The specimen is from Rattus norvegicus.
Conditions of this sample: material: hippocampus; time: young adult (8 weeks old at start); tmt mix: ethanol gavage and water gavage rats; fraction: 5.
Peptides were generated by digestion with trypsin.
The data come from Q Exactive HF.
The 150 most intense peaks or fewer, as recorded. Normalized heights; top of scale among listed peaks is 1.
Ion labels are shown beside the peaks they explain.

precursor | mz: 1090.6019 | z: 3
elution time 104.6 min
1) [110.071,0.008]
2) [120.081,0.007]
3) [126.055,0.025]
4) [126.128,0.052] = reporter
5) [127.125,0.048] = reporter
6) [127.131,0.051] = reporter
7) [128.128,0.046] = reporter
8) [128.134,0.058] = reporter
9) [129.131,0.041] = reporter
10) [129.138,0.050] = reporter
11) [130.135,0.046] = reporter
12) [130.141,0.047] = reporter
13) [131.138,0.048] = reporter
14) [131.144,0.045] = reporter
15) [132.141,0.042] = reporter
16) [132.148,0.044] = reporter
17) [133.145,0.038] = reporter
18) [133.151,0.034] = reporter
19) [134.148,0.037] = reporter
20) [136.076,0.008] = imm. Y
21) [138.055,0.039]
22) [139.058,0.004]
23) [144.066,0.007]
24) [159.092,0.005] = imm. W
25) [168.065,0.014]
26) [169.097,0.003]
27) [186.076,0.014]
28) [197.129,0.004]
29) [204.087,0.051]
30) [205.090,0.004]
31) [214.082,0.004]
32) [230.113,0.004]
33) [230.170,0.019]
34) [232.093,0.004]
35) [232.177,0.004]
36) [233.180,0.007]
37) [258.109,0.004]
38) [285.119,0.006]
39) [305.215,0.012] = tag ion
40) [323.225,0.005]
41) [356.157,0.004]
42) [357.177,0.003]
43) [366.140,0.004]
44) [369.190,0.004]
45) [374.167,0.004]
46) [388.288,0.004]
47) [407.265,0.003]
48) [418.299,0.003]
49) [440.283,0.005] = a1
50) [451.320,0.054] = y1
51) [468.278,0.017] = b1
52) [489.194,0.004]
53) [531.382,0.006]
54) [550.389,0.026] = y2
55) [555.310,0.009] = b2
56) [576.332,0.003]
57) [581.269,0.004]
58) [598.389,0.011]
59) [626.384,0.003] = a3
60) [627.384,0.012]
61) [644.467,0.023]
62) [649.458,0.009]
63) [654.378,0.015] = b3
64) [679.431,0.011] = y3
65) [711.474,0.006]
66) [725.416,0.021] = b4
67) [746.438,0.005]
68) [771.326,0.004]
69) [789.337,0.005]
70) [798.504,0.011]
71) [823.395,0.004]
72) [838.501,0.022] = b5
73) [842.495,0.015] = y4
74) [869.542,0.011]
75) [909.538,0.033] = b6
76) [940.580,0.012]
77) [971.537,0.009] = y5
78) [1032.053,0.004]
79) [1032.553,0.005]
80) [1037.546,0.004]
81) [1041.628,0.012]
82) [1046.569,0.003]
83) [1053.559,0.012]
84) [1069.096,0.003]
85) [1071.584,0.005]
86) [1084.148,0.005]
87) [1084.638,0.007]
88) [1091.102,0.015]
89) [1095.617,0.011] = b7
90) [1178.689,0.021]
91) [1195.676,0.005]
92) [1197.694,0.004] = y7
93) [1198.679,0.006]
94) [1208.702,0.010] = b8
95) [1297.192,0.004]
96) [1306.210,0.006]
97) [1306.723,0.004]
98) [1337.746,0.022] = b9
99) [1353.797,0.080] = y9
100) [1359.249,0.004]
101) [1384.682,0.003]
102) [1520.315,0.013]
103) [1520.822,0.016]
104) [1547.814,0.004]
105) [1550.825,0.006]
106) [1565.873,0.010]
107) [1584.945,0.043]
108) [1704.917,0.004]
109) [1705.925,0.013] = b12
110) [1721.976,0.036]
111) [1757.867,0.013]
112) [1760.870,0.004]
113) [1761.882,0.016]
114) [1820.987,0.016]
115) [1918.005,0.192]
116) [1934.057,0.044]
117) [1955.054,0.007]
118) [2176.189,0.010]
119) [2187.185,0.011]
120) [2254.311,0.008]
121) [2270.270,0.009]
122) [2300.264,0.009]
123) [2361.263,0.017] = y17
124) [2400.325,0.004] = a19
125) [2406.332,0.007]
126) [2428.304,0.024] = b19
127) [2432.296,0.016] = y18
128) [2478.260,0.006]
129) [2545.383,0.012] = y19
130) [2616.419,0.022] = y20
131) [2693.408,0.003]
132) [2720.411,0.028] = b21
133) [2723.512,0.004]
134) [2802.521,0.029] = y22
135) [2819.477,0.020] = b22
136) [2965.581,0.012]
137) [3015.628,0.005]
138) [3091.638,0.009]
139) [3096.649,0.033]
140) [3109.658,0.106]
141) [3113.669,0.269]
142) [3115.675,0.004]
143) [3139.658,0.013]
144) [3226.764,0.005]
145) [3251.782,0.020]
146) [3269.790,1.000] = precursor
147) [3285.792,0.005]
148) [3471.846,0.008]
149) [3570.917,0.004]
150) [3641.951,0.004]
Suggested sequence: (tmtpro)-YSVALAWLEPDRPNGVILEYEVK(tmtpro) - 0.99
Modified residues: a TMTpro tag on the N-terminus and a TMTpro tag on K23 | Elemental formula: C140[13C]14H239N31[15N]4O42 | Intensity explained: 60% | Bond coverage: 17 of 22 | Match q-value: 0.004 | Precursor neutral mass: 3268.784 Da | Stretches of unproven order: P10-R12, P13-N14, G15-V16